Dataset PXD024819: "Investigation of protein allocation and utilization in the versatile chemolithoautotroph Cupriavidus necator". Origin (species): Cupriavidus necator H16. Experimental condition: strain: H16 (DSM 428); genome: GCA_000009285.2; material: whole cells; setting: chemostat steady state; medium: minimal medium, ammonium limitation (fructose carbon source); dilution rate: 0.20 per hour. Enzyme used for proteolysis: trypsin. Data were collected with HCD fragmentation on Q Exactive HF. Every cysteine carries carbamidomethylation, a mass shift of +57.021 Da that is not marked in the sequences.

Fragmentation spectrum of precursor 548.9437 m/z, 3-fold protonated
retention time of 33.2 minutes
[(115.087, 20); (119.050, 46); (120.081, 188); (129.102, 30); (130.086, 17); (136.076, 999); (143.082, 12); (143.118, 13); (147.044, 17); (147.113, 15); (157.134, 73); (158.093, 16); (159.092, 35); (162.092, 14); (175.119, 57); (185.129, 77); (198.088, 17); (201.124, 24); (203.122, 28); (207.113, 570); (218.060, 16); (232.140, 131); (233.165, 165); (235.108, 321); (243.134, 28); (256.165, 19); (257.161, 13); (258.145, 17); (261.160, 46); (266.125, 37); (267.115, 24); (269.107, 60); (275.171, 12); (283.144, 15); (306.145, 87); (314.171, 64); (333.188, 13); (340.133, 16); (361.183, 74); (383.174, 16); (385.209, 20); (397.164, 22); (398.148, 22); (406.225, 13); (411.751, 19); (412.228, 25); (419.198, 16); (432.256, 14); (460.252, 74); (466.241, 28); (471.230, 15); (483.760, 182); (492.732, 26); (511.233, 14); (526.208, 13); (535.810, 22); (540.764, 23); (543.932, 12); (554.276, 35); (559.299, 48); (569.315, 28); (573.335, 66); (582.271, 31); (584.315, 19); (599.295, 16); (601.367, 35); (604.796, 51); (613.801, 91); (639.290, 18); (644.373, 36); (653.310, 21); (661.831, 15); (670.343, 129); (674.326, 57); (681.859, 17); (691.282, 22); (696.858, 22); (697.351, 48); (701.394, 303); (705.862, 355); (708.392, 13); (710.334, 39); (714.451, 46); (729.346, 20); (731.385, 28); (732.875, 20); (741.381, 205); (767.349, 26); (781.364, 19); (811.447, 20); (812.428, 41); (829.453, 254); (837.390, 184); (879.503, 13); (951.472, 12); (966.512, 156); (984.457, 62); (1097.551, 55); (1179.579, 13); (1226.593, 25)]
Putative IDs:
  YAALEMHQGALVEGR [near certain, 99%]
Modifications: none
Formula: C71H113N21O22S
Calculated monoisotopic mass: 1643.8090 Da
Precursor mass error: +0.2 ppm
Cleavages seen: 14 of 14
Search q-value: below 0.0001
Residues whose order the peaks leave open: none
Fragment annotation: Y immonium (136.076); a2 (207.113); y13(2+) (705.862); b2 (235.108); y7 (701.394); y8 (829.453); y14(2+) (741.381); y9(2+) (483.760); y9 (966.512); y2 (232.140); y12(2+) (670.343); y11(2+) (613.801); b3 (306.145); AL internal (185.129); y3 (361.183); y4 (460.252); AL-CO internal (157.134); y5 (573.335); ALE internal (314.171); MH internal (269.107); y1 (175.119); y10 (1097.551); y11-H2O(2+) (604.796); y13-NH3(2+) (697.351); y8-NH3 (812.428); HQ internal (266.125); y6 (644.373); LE internal (243.134); y11 (1226.593); y10-NH3(2+) (540.764); EMH internal (398.148); y13-H2O(2+) (696.858); MHQ internal (397.164); AA-CO internal (115.087); AALE internal (385.209); y8-H2O (811.447); AAL internal (256.165); y1-NH3 (158.093); y12-NH3(2+) (661.831); LEMH internal (511.233); y8-H2O(2+) (406.225); EMHQ internal (526.208); AA internal (143.082)